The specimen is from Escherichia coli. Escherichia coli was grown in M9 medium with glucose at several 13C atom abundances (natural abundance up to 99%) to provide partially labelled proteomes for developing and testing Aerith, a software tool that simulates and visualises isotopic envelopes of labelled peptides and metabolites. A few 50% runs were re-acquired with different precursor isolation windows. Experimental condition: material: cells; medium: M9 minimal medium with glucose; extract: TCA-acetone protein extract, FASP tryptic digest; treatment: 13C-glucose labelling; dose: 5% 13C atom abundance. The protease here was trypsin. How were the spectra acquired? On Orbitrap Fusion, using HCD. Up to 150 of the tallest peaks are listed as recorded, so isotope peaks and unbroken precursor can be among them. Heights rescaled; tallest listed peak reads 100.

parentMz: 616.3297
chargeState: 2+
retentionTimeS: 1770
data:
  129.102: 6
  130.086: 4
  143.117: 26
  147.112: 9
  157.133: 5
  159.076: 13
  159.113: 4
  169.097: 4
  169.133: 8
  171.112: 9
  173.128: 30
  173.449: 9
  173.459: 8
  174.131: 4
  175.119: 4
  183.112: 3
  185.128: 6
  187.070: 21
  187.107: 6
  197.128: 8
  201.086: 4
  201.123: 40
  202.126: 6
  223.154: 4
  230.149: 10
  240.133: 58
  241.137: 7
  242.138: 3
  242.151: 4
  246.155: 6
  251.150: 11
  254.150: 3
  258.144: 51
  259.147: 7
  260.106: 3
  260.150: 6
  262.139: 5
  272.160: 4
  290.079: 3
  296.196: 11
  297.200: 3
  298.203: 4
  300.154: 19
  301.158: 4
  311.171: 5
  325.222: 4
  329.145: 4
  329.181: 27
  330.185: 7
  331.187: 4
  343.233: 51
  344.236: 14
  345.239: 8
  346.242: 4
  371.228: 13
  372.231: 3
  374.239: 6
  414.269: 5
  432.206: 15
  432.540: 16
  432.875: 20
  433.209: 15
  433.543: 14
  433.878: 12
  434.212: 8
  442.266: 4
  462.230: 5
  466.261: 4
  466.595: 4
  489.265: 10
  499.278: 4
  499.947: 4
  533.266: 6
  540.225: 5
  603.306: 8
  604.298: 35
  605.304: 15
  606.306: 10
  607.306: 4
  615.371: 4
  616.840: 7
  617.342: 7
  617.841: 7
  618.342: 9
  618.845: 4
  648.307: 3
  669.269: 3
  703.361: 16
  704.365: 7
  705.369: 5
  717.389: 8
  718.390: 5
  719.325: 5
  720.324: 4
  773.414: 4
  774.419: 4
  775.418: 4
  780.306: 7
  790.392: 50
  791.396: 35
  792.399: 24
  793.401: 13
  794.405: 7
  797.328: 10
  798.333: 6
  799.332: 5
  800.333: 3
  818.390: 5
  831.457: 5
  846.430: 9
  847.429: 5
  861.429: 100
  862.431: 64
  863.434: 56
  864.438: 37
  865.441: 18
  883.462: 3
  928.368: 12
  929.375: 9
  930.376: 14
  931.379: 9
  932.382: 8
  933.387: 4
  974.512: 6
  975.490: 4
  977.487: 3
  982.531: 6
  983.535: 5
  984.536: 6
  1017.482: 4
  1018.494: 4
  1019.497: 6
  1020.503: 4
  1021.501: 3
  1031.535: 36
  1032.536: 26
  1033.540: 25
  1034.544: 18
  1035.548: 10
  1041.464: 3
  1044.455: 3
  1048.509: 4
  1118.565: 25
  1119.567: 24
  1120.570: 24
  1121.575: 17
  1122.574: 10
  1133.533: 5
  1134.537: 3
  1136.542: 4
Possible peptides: {"ISGIASVDDQVK": "99%"}
Theoretical neutral mass: 1230.6456 Da
Share of listed intensity explained: 61%
From protein: Potassium binding protein Kbp (kbp, P0ADE6)
Neutral mass: 1230.645 Da
Order not shown by the fragments: V7-D8, Q10-V11
Fragment annotation:
ion	m/z
y8	861.43
y8 isotope	862.43
b3-H2O	240.13
y8 2nd isotope	863.43
a4	343.23
b3	258.14
y7	790.39
b2	201.12
y8 3rd isotope	864.44
y10	1031.54
y7 isotope	791.40
a2	173.13
int. SGIA	329.18
y10 isotope	1032.54
int. GI-CO	143.12
y10 2nd isotope	1033.54
y11	1118.57
y11 isotope	1119.57
y7 2nd isotope	792.40
y11 2nd isotope	1120.57
y10 3rd isotope	1034.54
y11 3rd isotope	1121.58
y6	703.36
a4 isotope	344.24
int. AS	159.08
y7 3rd isotope	793.40
b4	371.23
y4	489.27
a3	230.15
y1	147.11
int. GI	171.11
int. SGIA isotope	330.19
b3 isotope	259.15
b3-H2O isotope	241.14
y6 isotope	704.37
y9	974.51
y1-H2O	129.10
b2 isotope	202.13
int. SV	187.11
y3	374.24
int. IA	185.13
a5	414.27
y6 2nd isotope	705.37
int. IA-CO	157.13
a2 isotope	174.13
b5	442.27
int. SV-H2O	169.10
int. IAS	272.16
int. GIA	242.15
int. SV-CO	159.11
y1-NH3	130.09
b2-H2O	183.11
b4 isotope	372.23
int. IAS-H2O	254.15